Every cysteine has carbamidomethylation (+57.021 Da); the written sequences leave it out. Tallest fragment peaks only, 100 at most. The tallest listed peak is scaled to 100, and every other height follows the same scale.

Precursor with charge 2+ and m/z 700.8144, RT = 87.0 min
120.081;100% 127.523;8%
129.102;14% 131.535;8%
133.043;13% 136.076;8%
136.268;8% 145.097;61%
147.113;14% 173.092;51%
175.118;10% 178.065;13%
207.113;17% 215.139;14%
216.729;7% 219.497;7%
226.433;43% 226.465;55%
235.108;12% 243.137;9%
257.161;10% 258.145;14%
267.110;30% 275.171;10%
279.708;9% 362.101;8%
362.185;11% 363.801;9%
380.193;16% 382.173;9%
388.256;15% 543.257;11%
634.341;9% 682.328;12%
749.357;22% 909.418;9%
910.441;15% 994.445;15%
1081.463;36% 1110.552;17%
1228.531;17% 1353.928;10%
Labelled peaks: [(120.081, "imm. F"), (145.097, "a2"), (173.092, "b2"), (1081.463, "y9"), (749.357, "y6"), (207.113, "internal FS-CO"), (1228.531, "y10"), (388.256, "y3"), (129.102, "y1-H2O"), (147.113, "y1"), (258.145, "y2-NH3"), (235.108, "internal FS"), (257.161, "y2-H2O"), (275.171, "y2"), (362.101, "internal MDD")]
Likeliest peptide: TAFSNMDDMLQK
Confidence: 99%
Modifications: none
Monoisotopic mass: 1399.6112 Da
Precursor mass error: +2.2 ppm
Bonds covered: 6 of 11
Source protein: Collagen alpha-1(XV) chain (COL15A1, P39059)
Measured neutral mass: 1399.614 Da
Specificity: one end was not made by the enzyme

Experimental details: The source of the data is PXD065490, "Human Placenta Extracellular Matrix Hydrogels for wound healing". This sample is of Homo sapiens origin. Sample conditions: material: decellularized placental extracellular matrix. For digestion, trypsin was used. Measurements were performed with Orbitrap Exploris 480 as the instrument.